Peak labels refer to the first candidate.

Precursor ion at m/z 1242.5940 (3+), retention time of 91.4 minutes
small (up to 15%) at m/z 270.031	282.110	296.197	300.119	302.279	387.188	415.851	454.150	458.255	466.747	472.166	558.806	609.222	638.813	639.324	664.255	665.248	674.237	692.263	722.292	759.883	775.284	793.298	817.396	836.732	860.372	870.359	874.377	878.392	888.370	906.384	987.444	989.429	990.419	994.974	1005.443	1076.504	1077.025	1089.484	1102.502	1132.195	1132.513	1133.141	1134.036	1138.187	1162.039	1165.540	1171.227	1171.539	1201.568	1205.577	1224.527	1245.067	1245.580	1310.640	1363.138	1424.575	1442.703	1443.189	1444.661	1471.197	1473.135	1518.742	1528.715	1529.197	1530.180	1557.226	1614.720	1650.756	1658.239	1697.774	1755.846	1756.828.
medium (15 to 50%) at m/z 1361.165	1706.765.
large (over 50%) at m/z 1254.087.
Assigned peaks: 458.255 y3; 466.747 y7^2+; 558.806 y9^2+; 638.813 y10^2+; 1518.742 y12; 759.883 y12^2+; 817.396 y13^2+; 994.974 y18^2+; 1076.504 y19^2+; 1162.039 y21^2+; 1205.577 y22^2+; 1254.087 y23^2+; 1310.640 y24^2+; 1361.165 y25^2+; 1442.703 y26^2+; 1471.197 y27^2+; 1528.715 y28^2+; 1557.226 y29^2+; 1614.720 y30^2+; 1658.239 y31^2+; 1706.765 y32^2+; 1138.187 y32^3+; 1005.443 b10; 1245.580 y23-17^2+; 1697.774 y32-18^2+; 296.197 b3-18; 987.444 b10-18; 1201.568 b12-18; 300.119 int. PSD; 472.166 int. PSDGD
Candidate sequences:
1. ITVPSDGDGYTIPSGNYGGGALDEIC[Carbamidomethyl]AIGFRNPWR - secure
PTMs: carbamidomethylation on C26
Formula: C164H245N45O53S
Source protein: Glucose sorbosone dehydrogenase (Esi_0576_0011, D7G4P3)
Residues: 349-383
Neutral mass: 3724.760 Da
Order taken from the database: I1-V3, G15-N16, G18-L22, E24-I25, A27-I28, G29-N32, P33-R35

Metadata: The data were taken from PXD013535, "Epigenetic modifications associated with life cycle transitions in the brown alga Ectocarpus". The material is from Ectocarpus siliculosus. The digestion used trypsin. Mass spectrometer Q Exactive HF-X, fragmentation HCD.